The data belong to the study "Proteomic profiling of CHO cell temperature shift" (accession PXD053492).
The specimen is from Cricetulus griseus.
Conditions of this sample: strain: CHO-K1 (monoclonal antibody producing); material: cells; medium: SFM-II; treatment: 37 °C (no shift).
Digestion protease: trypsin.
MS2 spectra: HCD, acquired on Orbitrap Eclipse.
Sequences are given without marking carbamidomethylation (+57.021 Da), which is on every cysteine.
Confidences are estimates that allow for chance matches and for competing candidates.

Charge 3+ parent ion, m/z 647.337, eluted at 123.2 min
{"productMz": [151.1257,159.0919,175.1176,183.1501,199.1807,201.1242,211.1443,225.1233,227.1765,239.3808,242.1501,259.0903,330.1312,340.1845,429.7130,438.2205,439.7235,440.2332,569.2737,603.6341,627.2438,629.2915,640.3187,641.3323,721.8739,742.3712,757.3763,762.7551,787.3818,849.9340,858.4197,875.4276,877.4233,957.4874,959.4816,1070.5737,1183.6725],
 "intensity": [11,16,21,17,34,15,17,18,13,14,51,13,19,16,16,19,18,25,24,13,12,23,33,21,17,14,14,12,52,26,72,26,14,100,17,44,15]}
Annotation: y1 (175.1176), y3 (440.2332), y4 (569.2737), y5 (640.3187), y6 (787.3818), y7 (858.4197), y7^2 (429.7130), y8 (957.4874), y9 (1070.5737), y10 (1183.6725), y14^2 (849.9340), b2 (242.1501), b2-NH3 (225.1233), parent-H2O^3 (641.3323), internal LI-CO (199.1807), internal LI (227.1765), internal EE (259.0903), internal AEE (330.1312), W immonium (159.0919)
Peptide call: IQWAEELIVAFAEHQR (99%)
Elemental formula: C89H134N24O25
Theoretical neutral mass: 1938.9952 Da
Explained intensity: 68%
Cleavages seen: 10 of 15
Neutral mass: 1938.989 Da
Order not fixed by the main ion series: I1-Q2, W3-E6, H14-Q15